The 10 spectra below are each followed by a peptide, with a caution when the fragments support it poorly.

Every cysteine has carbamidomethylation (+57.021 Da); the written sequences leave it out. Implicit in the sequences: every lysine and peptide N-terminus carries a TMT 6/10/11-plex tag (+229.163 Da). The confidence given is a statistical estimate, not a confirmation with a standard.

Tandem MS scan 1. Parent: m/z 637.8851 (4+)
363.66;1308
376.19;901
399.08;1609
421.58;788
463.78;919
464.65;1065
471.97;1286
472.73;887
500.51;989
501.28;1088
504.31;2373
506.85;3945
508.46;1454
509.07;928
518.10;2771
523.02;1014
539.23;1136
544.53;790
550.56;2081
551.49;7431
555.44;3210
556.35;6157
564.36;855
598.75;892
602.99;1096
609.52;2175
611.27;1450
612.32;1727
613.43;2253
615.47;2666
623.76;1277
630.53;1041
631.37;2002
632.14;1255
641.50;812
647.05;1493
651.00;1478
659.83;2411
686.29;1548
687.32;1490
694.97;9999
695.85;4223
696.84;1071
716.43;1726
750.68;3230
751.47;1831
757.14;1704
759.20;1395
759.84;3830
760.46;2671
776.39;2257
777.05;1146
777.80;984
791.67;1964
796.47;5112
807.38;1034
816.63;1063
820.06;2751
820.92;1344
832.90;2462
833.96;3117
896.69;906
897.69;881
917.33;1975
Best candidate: KLPPLPLTLSLCAFLNHR
Probability correct: 0.99
Modifications: only the fixed ones; Theoretical neutral mass: 2547.5129 Da; Precursor mass error: -0.6 ppm; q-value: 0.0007
Identified fragments: 539.23 [y4+], 609.52 [b7++], 686.29 [y5+], 716.43 [b9++], 759.84 [b10++], 816.63 [b11++], 896.69 [b12++], 917.33 [y7+]

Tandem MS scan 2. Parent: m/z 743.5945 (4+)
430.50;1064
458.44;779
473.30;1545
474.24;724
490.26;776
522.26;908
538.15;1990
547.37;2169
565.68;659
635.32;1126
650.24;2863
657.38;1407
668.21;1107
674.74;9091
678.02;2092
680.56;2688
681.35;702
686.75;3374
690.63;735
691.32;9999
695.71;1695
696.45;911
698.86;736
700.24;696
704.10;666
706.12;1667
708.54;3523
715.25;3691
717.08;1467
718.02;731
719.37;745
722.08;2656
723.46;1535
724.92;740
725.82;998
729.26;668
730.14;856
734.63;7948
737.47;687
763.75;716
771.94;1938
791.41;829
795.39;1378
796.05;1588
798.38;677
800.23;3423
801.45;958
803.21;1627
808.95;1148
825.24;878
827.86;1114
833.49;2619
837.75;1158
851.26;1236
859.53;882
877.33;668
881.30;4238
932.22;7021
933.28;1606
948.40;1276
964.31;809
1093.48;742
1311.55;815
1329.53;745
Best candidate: TSS[Phospho]FAEPGGGGGGGGGGPGGSASGPGGTGGGK
Probability correct: 0.25
Competing matches: TS[Phospho]SFAEPGGGGGGGGGGPGGSASGPGGTGGGK (prob. 0.25); TSSFAEPGGGGGGGGGGPGGS[Phospho]ASGPGGTGGGK (prob. 0.15); TSSFAEPGGGGGGGGGGPGGSAS[Phospho]GPGGTGGGK (prob. 0.10)
Identified fragments, assuming the first: 490.26 [y3+], 547.37 [y4+], 686.75 [y15++], 715.25 [y16++], 771.94 [b16++], 791.41 [b17-H2O++], 800.23 [b17++], 803.21 [b5+], 859.53 [y8+], 932.22 [b6+], 933.28 [b6+ isotope]

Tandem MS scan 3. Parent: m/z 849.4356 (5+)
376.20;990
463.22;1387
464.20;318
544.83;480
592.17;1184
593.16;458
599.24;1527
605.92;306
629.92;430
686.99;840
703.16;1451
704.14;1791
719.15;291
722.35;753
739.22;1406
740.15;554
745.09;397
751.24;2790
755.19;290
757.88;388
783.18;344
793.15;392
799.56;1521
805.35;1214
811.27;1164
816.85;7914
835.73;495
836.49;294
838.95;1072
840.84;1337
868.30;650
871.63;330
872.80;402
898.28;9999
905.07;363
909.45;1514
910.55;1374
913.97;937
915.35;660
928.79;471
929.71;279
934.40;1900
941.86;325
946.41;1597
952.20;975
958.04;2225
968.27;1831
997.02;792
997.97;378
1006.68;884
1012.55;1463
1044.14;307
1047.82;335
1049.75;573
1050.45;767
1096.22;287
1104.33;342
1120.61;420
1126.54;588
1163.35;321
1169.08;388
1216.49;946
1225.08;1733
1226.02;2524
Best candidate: KSPLTICFPEYPGSNTYEDAAAYIQTQFESK
Probability correct: 0.99
Modifications: only the fixed ones; Theoretical neutral mass: 4242.1440 Da; Precursor mass error: -0.6 ppm; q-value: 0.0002
Identified fragments: 376.20 [y1+], 463.22 [y2+], 464.20 [y2+ isotope], 592.17 [y3+], 593.16 [y3+ isotope], 629.92 [b7++], 686.99 [y9++], 703.16 [b8++], 739.22 [y4+], 740.15 [y4+ isotope], 757.88 [y11++], 816.85 [b10++], 898.28 [b11++], 915.35 [y14++], 946.41 [b12++], 968.27 [y6+], 997.02 [y15++], 1104.33 [y17++], 1225.08 [y20++]

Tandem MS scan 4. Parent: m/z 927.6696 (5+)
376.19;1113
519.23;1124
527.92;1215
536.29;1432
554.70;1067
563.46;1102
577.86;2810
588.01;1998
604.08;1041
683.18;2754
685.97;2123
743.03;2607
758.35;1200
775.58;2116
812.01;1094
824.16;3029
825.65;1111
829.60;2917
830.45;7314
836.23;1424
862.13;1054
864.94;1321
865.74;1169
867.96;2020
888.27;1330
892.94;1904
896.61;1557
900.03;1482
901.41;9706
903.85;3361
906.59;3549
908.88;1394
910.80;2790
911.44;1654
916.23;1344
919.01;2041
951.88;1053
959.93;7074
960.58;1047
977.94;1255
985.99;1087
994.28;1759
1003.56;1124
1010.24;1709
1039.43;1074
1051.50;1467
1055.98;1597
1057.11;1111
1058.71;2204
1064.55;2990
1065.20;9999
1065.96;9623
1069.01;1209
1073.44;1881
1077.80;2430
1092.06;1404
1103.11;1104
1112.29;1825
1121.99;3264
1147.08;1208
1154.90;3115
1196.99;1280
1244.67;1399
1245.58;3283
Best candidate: MNIPTVGIVDTNCNPCLITYPIPGNDDSPQAIQLFCK
Probability correct: 0.90
Modifications: only the fixed ones; Theoretical neutral mass: 4633.3095 Da; Precursor mass error: +0.5 ppm; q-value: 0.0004
Identified fragments: 376.19 [y1+], 536.29 [y2+], 554.70 [y7++], 588.01 [b3+], 683.18 [y3+], 911.44 [y14++], 959.93 [y15++], 1065.20 [y17++ or b17++], 1121.99 [b18++], 1196.99 [y19++], 1244.67 [b20-H2O++ or y20-H2O++]

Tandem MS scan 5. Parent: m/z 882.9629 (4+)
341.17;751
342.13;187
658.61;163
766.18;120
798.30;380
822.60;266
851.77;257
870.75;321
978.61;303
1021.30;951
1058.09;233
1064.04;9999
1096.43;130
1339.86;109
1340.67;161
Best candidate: QHQDIPVPRPPGPRPAPPQQEGPPEQQPPQ
Probability correct: 0.90
Modifications: only the fixed ones; Theoretical neutral mass: 3527.8225 Da; Precursor mass error: +0.0 ppm; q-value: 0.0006
Identified fragments: 341.17 [y3+], 851.77 [b21+++], 870.75 [b22+++], 1021.30 [b26+++], 1064.04 [b27+++]

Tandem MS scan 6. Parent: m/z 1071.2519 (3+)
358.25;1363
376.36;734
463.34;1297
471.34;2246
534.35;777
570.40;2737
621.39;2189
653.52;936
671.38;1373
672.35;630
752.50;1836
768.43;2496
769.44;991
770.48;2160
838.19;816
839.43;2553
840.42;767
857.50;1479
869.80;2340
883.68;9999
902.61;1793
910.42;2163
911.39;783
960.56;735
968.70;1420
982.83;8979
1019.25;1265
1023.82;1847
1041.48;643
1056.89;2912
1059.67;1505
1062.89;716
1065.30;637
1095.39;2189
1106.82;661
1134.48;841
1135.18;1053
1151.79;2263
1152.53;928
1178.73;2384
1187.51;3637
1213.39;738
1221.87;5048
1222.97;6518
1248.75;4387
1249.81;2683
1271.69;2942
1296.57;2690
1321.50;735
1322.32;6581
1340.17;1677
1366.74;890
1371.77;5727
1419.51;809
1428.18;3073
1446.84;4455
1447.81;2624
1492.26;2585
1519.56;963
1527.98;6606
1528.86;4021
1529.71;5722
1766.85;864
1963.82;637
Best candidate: GAIVTVSSGSCCKPTPQLAAFSASK
Probability correct: 0.99
Modifications: only the fixed ones; Theoretical neutral mass: 3210.7349 Da; Precursor mass error: -0.3 ppm; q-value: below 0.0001
Identified fragments: 358.25 [b2+], 376.36 [y1+], 463.34 [y2+], 471.34 [b3+], 534.35 [y3+], 570.40 [b4+], 621.39 [y4+], 653.52 [b5-H2O+], 671.38 [b5+], 672.35 [b5+ isotope], 752.50 [b6-H2O+], 768.43 [y5+], 769.44 [y5+ isotope], 770.48 [b6+], 839.43 [y6+], 840.42 [y6+ isotope], 857.50 [b7+], 883.68 [b13++], 902.61 [y13++], 910.42 [y7+], 911.39 [y7+ isotope], 982.83 [y14++ or b15++], 1023.82 [y8+], 1062.89 [y15++], 1065.30 [p-H2O+++], 1095.39 [b17++], 1134.48 [y17++], 1151.79 [b18++ or y9+], 1187.51 [b19++], 1221.87 [y19++], 1222.97 [b20++], 1248.75 [y10+], 1249.81 [y10+ isotope], 1296.57 [b21++], 1321.50 [y21++], 1340.17 [b22++], 1428.18 [y23++], 1446.84 [y12+], 1447.81 [y12+ isotope]

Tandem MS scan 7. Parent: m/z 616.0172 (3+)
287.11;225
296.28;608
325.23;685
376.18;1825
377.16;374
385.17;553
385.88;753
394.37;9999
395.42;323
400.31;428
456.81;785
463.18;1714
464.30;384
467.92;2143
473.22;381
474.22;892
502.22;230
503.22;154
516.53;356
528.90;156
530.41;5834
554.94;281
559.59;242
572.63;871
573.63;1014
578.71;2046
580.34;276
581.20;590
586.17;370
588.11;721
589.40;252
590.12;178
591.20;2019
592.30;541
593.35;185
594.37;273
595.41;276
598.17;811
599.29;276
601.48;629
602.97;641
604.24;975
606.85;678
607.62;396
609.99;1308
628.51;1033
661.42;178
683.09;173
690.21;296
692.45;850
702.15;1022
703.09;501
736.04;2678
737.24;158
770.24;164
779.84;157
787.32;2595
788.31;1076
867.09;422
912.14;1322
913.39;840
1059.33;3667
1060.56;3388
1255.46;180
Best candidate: DEDIPLFPVQSK
Probability correct: 0.99
Modifications: only the fixed ones; Theoretical neutral mass: 1845.0290 Da; Precursor mass error: +0.4 ppm; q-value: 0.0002
Identified fragments: 296.28 [y3++], 376.18 [y1+], 377.16 [y1+ isotope], 394.37 [y5++], 456.81 [b6++], 463.18 [y2+], 464.30 [y2+ isotope], 467.92 [y6++], 474.22 [b2+], 530.41 [b7++], 572.63 [y8++], 578.71 [b8++], 591.20 [y3+], 592.30 [y3+ isotope], 609.99 [p-H2O+++], 628.51 [b9++], 690.21 [y4+], 692.45 [b10++], 702.15 [b4+], 703.09 [b4+ isotope], 736.04 [b11++], 787.32 [y5+], 788.31 [y5+ isotope], 912.14 [b6+], 1059.33 [b7+], 1255.46 [b9+]

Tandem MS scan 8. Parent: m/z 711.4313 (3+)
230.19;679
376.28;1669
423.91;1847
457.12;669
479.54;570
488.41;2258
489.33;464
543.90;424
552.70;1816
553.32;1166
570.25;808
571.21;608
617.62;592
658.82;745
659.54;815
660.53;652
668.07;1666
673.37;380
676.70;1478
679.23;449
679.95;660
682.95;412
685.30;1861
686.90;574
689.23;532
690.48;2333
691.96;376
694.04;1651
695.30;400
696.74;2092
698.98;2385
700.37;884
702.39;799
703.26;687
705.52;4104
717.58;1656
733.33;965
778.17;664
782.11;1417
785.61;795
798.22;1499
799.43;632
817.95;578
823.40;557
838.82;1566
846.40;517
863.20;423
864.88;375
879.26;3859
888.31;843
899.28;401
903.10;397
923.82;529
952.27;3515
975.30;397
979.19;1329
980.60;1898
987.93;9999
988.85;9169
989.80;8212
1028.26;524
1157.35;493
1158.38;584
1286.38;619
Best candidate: GGLIEVTEEELKK
Probability correct: 0.99
Modifications: only the fixed ones; Theoretical neutral mass: 2131.2709 Da; Precursor mass error: +0.6 ppm; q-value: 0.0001
Identified fragments: 376.28 [y1+], 423.91 [y3++], 457.12 [b3+], 488.41 [y4++], 552.70 [y5++], 570.25 [b4+], 668.07 [y7++], 698.98 [b5+], 700.37 [b11++], 705.52 [p-H2O+++], 717.58 [y8++], 733.33 [y2+], 782.11 [y9++], 798.22 [b6+], 838.82 [y10++], 846.40 [y3+], 879.26 [b12++], 899.28 [b7+], 975.30 [y4+], 1028.26 [b8+], 1157.35 [b9+], 1286.38 [b10+]

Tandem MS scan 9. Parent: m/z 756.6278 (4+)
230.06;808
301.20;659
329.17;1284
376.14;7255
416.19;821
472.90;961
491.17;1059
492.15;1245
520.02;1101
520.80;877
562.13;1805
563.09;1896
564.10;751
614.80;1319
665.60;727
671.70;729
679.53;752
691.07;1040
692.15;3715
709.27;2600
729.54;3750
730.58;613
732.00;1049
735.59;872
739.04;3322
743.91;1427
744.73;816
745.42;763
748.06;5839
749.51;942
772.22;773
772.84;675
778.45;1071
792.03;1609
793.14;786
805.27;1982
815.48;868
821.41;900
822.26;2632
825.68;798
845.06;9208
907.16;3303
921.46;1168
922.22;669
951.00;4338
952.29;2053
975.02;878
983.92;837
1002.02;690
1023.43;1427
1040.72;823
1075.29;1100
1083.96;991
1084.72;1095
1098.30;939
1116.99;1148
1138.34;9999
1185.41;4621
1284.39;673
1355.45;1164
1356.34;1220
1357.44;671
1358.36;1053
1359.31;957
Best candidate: AALTSALSIQNYHLECTETQAWMR
Probability correct: 0.90
Modifications: only the fixed ones; Theoretical neutral mass: 3022.4844 Da; Precursor mass error: -0.8 ppm; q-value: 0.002
Identified fragments: 301.20 [b1+], 492.15 [y3+], 563.09 [y4+], 564.10 [y4+ isotope], 691.07 [y5+], 732.00 [b12++], 772.22 [y12-H2O++], 792.03 [y6+ or b13-NH3++], 921.46 [b15++ or y7+], 975.02 [y15-H2O++], 983.92 [y15++], 1040.72 [y16++], 1083.96 [y17++], 1116.99 [b18++], 1185.41 [b10+]

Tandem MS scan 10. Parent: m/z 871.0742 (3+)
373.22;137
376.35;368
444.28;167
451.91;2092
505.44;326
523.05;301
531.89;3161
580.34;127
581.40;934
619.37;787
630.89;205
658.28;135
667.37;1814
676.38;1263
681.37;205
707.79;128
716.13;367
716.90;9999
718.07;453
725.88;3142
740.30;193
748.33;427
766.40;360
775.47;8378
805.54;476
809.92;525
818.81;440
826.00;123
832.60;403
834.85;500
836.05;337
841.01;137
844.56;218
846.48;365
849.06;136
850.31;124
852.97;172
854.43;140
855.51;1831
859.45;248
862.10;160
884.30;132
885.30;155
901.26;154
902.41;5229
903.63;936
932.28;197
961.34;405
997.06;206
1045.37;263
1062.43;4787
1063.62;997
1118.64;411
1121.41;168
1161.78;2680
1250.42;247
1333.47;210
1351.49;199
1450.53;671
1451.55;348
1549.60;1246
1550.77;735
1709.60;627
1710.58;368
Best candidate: CLDVDECETVVCPGENEK
Probability correct: 0.99
Modifications: only the fixed ones; Theoretical neutral mass: 2610.2017 Da; Precursor mass error: -0.4 ppm; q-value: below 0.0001
Identified fragments: 376.35 [y1+], 451.91 [y6++], 505.44 [y2+], 531.89 [y7++], 581.40 [y8++], 619.37 [y3+], 630.89 [y9++], 667.37 [b9-H2O++], 676.38 [b9++], 681.37 [y10++], 716.90 [b10-H2O++], 725.88 [b10++], 748.33 [y4+], 766.40 [b11-H2O++], 775.47 [b11++], 805.54 [y5+], 846.48 [b12-H2O++], 855.51 [b12++], 902.41 [y6+], 961.34 [b6+], 997.06 [b15++], 1062.43 [y7+], 1063.62 [y7+ isotope], 1118.64 [b17++], 1121.41 [b7+], 1161.78 [y8+], 1250.42 [b8+], 1333.47 [b9-H2O+], 1351.49 [b9+], 1450.53 [b10+], 1451.55 [b10+ isotope], 1549.60 [b11+], 1550.77 [b11+ isotope], 1709.60 [b12+], 1710.58 [b12+ isotope]

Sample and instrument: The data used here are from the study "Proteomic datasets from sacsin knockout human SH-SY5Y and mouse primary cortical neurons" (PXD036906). Species: Mus musculus. The sample was digested using trypsin. The fragmentation method was CID. MS2 resolution: low (0.5 m/z tolerance).